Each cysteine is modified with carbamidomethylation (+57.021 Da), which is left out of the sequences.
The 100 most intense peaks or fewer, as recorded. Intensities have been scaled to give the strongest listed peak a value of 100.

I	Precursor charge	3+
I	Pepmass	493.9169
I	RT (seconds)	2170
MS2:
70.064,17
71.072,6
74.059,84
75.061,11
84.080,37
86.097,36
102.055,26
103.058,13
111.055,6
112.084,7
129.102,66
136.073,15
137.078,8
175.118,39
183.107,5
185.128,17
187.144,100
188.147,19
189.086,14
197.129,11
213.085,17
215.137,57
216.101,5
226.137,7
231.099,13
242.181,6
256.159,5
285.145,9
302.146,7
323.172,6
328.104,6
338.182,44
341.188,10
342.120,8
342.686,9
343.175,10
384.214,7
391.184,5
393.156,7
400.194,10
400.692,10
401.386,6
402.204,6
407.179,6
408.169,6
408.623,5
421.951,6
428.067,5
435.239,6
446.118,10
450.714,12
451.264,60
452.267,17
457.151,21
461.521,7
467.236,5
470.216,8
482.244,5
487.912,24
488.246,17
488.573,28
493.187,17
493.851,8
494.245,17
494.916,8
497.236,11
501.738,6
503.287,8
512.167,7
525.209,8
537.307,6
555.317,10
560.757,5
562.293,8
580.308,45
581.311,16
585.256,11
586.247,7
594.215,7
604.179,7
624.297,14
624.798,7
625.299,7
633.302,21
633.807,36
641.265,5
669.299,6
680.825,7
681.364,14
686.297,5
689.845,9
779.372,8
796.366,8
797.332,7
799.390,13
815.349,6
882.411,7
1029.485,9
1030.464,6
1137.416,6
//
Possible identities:
1) TLKPDEDTEIYR	99%
Modifications: none | Matched intensity: 62% | Backbone bonds with an ion: 9 of 11 | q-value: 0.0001 | Protein's organism: Haloferax mediterranei | Order not shown by the fragments: K3-D5
Peak assignments:
Imm-P	70.064
a1	74.059
a1 isotope	75.061
Imm-K-NH3	84.080
Imm-L/I	86.097
Imm-E	102.055
Imm-Y	136.073
y1	175.118
a2	187.144
a2 isotope	188.147
b2-H2O	197.129
internal PD	213.085
b2	215.137
y3++	226.137
internal TE	231.099
y2	338.182
y5++	341.188
b6++	342.686
b7-H2O++	391.184
b7++	400.194
b7++ isotope	400.692
b8++	450.714
y3	451.264
y3 isotope	452.267
parent-H2O+++	487.912
parent-H2O+++ isotope	488.246
b5-H2O	537.307
b5	555.317
y4-H2O	562.293
y4	580.308
y4 isotope	581.311
y10-H2O++	624.297
y10-H2O++ isotope	624.798
y10-H2O++ 2nd isotope	625.299
y10++	633.302
y5	681.364
y11++	689.845
y6-NH3	779.372
b7	799.390
b8-H2O	882.411
b9	1029.485

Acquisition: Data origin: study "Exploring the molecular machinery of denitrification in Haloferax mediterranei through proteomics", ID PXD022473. Species: Haloferax mediterranei ATCC 33500. Membrane pellet solubilised with Triton X-100, enriched by DEAE-Sepharose then Q-Sepharose; TCA precipitation, reduction, alkylation, trypsin in-solution digestion, C18 desalting; Agilent 1290 LC with AdvanceBio peptide mapping column, 6550 QTOF, positive ESI, Auto MS/MS top 20. Sample conditions: strain: R-4 (ATCC 33500); material: membrane fraction (detergent micelles); genotype: wild type; treatment: anaerobic with 50 mM nitrate (denitrifying); time: 6 days anaerobic incubation; medium: 20% salt water with 0.5% yeast extract; extract: Triton X-100 solubilised membrane proteins; method: reversed-phase peptide LC, positive ESI QTOF, Auto MS/MS. Protease: trypsin. The method of fragmentation was CID.